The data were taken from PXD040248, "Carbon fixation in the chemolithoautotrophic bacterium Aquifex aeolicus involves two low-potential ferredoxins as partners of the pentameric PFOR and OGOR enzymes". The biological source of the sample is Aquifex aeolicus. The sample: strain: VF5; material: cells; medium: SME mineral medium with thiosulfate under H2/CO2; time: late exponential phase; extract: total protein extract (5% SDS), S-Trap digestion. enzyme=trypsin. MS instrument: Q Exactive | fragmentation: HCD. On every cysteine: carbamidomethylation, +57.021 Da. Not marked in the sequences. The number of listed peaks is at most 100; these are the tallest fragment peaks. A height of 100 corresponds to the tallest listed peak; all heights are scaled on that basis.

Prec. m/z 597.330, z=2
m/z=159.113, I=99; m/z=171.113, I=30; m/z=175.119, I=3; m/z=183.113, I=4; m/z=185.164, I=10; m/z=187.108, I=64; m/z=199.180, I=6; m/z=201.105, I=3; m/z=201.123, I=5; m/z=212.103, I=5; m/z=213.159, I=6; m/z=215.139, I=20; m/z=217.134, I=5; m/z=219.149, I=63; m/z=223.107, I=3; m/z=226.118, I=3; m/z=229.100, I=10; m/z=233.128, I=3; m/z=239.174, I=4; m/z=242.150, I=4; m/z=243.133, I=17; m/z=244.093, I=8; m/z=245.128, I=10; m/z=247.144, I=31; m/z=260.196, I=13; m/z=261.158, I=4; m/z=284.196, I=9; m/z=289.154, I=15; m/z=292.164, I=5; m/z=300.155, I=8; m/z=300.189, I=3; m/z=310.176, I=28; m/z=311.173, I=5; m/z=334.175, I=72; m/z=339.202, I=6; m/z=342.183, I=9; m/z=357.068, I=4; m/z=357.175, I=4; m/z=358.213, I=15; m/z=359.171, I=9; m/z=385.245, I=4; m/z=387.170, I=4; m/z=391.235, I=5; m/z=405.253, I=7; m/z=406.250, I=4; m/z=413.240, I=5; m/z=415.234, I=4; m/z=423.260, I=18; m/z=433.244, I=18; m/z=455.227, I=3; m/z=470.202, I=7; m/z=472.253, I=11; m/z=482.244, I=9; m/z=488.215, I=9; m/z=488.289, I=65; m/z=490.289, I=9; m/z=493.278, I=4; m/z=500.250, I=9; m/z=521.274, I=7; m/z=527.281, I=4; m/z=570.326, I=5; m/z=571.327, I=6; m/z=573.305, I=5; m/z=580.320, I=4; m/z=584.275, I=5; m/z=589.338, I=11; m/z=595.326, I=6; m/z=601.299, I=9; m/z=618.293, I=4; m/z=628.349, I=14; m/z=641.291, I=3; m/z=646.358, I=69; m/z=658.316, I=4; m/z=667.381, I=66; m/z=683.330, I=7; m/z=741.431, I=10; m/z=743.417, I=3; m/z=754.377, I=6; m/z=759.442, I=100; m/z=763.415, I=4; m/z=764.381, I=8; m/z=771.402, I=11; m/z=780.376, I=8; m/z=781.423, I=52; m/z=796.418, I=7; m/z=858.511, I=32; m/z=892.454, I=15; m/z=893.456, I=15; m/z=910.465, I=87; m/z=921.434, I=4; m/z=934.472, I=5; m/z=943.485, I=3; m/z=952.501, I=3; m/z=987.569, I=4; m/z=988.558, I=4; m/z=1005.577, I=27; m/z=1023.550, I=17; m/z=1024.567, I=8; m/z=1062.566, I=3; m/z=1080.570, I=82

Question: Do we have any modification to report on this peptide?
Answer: None.

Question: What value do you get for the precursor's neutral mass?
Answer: With 1.00728 as the proton mass, (m/z − 1.00728) × 2 = 1192.645 Da.

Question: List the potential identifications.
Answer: LGIENPFLYK
How sure: 0.99

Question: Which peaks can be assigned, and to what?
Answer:
171.113 b2
284.196 b3
292.164 y2-H2O
300.155 int. GIE
310.176 y2
357.175 int. IEN
358.213 int. PFL
359.171 int. NPF
385.245 a4
413.240 b4
423.260 y3
472.253 int. NPFL
488.215 int. ENPF
521.274 int. PFLY
527.281 b5
570.326 y4
667.381 y5
754.377 b7-NH3
771.402 b7
781.423 y6
892.454 y7-H2O
893.456 y7-H2O 13C
910.465 y7
1023.550 y8
1062.566 y9-H2O
1080.570 y9

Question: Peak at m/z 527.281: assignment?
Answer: The ion b5 gives the peak at m/z 527.281; it corresponds to the first 5 residues (LGIEN), charge 1+.

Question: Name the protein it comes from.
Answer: Alanine--tRNA ligase (alaS, O67323), residues 310 to 319.